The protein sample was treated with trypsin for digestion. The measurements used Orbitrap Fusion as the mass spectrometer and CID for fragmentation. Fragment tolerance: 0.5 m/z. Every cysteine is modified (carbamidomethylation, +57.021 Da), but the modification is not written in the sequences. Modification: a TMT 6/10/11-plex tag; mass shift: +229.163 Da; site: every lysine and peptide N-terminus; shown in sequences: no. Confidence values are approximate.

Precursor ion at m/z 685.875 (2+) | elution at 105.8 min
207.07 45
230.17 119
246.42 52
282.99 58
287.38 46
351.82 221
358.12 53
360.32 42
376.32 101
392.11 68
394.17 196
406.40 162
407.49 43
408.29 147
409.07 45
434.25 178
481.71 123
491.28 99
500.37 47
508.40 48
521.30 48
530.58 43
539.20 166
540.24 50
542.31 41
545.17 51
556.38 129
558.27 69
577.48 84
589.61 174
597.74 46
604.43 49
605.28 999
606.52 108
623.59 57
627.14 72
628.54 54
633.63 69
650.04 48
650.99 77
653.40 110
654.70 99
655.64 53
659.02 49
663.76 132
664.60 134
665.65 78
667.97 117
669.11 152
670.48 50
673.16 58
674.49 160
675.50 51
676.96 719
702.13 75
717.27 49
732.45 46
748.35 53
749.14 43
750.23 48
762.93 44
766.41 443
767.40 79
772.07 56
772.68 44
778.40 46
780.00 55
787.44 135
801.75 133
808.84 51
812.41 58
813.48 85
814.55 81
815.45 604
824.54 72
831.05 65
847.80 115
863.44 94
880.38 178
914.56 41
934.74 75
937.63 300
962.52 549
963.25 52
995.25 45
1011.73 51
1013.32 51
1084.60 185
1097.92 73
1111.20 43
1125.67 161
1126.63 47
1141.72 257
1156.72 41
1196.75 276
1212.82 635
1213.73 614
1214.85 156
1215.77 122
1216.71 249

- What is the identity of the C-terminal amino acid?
  Arginine, R.

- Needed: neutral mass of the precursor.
  1369.735 Da, where the mass equals 2 times (m/z − 1.00728).

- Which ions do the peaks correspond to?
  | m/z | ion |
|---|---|
| 556.38 | y4 |
| 766.41 | y6 +PI |
| 880.38 | y7 +N |
| 937.63 | y8 +G |
| 1084.60 | y9 +F |
| 434.25 | b2 +GF |
| 491.28 | b3 +G |
| 605.28 | b4 +N |
| 815.45 | b6 +PI |
| 962.52 | b7 +F |
| 1125.67 | b8 +Y |
| 1196.75 | b9 +A |
| 539.20 | y4-NH3 |
| 863.44 | y7-NH3 |
| 406.40 | a2 |
| 787.44 | a6 |
| 676.96 | precursor-H2O++ |
| 540.24 | y4-NH3 M+1 |
| 767.40 | y6 M+1 |
| 1126.63 | b8 M+1 |

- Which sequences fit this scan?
  GFGNPIFYAR
Estimated confidence: 99%

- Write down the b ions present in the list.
  b2, b3, b4, b6, b7, b8 and b9.

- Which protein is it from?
  Uncharacterized protein (PAPYR_3698, A0ABQ8UQI1), residues 379 to 388.